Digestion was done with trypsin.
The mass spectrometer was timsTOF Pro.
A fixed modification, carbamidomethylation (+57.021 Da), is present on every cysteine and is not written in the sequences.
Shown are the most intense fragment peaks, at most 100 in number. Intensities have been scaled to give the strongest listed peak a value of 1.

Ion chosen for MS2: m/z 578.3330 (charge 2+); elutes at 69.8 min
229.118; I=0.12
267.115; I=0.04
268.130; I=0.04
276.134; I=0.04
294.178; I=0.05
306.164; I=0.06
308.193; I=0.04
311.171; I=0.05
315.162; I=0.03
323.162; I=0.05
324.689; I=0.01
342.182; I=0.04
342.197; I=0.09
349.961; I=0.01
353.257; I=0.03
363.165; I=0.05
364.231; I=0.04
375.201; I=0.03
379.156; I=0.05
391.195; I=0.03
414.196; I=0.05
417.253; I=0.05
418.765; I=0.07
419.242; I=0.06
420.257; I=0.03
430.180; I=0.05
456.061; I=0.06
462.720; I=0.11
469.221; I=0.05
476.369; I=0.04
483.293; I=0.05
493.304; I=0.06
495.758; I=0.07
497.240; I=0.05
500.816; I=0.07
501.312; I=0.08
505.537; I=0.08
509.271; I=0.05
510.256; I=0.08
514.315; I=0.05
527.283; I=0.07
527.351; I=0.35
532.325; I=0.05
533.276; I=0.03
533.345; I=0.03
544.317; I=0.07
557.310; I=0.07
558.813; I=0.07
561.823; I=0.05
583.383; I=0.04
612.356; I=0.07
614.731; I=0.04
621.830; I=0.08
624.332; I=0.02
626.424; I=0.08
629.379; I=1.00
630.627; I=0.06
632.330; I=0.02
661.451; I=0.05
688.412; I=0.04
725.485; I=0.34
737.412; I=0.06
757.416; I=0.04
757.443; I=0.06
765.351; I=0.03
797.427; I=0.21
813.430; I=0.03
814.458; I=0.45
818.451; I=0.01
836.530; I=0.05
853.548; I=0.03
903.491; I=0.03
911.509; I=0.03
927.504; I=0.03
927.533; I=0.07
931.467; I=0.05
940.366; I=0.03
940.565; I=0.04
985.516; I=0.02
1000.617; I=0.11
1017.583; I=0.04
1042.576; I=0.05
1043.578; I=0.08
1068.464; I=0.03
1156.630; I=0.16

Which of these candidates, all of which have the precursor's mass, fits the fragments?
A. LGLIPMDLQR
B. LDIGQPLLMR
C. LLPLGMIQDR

(B)

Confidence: confident, 99%
Peak identities: 306.16: y2, 419.24: y3, 532.33: y4, 629.38: y5, 757.44: y6, 814.46: y7, 927.53: y8, 1042.58: y9, 229.12: b2, 342.20: b3, 527.28: b5, 624.33: b6, 737.41: b7, 514.32: y4-H2O, 612.36: y5-NH3, 797.43: y7-NH3, 509.27: b5-H2O, 510.26: b5-NH3, 414.20: int DIGQ